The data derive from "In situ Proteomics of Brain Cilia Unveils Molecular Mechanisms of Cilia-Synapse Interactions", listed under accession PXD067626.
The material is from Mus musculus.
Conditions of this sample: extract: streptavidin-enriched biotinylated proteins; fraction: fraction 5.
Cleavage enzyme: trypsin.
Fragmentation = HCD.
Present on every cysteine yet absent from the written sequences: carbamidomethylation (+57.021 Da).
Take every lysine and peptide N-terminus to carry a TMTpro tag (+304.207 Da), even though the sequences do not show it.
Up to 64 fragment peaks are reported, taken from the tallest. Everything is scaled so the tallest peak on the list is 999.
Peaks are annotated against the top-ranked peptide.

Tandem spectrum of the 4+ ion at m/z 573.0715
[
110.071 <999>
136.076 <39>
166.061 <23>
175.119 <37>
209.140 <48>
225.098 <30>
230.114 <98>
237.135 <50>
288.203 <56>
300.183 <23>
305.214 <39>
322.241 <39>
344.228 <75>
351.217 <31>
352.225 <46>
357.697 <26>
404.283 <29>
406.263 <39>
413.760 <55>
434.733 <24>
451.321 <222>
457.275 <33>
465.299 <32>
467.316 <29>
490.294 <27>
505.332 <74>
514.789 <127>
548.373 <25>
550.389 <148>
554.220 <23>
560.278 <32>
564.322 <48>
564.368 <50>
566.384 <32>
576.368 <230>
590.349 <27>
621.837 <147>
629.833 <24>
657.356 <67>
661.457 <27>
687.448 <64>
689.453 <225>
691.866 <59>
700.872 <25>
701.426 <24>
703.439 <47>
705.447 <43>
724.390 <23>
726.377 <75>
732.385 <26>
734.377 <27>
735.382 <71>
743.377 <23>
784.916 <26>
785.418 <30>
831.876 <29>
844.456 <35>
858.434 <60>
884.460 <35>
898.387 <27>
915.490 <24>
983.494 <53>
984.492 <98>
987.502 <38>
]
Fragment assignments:
451.321 y(1)
550.389 y(2)
703.439 y(3)
352.225 y(3)(2+)
732.385 y(11)(2+)
406.263 b(1)
505.332 b(2)
576.368 b(3)
689.453 b(4)
413.760 b(5)(2+)
457.275 b(6)(2+)
514.789 b(7)(2+)
564.322 b(8)(2+)
621.837 b(9)(2+)
657.356 b(10)(2+)
700.872 b(11)(2+)
884.460 y(14)-NH3(2+)
691.866 b(11)-H2O(2+)
735.382 b(12)-H2O(2+)
784.916 b(13)-H2O(2+)
548.373 a(3)
661.457 a(4)
225.098 int HS
110.071 H immonium
305.214 cleaved tag
785.418 b(13)-H2O(2+)+i
Potential peptides:
* TVAIHSDVDASSVH[Oxidation]VK | 70%
* another sequence or form | 30%
Observed mass: 2288.257 Da